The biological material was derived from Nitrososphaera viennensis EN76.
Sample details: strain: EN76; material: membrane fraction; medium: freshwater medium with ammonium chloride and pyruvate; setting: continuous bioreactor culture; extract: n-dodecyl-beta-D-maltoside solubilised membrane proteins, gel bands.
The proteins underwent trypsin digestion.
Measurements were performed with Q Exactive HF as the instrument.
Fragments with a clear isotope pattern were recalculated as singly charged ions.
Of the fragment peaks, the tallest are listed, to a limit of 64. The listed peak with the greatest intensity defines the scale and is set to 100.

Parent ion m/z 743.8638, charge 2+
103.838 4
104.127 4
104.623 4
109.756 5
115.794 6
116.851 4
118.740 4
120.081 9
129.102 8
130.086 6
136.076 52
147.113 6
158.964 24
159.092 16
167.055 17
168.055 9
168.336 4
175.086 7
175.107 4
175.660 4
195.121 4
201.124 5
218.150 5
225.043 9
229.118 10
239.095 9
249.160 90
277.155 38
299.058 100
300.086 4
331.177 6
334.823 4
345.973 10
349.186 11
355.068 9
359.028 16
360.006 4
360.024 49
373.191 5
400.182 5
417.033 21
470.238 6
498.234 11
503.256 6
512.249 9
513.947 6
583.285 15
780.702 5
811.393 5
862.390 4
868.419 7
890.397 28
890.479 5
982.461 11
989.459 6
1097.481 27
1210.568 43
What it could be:
#1 YILDNGLDAYW(+15.99)K, 90%
Modifications: oxidation on W11; Formula: C70H99N15O21; Calculated mass: 1485.7140 Da; Share of listed intensity explained: 46%; Backbone bonds with an ion: 9 of 11; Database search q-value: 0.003; Protein: dolichyl-phosphooligosaccharide-protein glycotransferase (NVIE_025270, A0A060HUN4); Species: Nitrososphaera viennensis; Residues whose order the peaks leave open: Y1-I2, L7-D8
Peak annotations: y1-H2O 129.102 | y1-NH3 130.086 | Y immonium 136.076 | y1 147.113 | W immonium 159.092 | LD-CO internal 201.124 | LD internal 229.118 | a2 249.160 | b2 277.155 | y2-H2O 331.177 | y2 349.186 | LDNG internal 400.182 | y3 512.249 | y4 583.285 | y6 811.393 | y7 868.419 | y8 982.461 | y9 1097.481 | y10 1210.568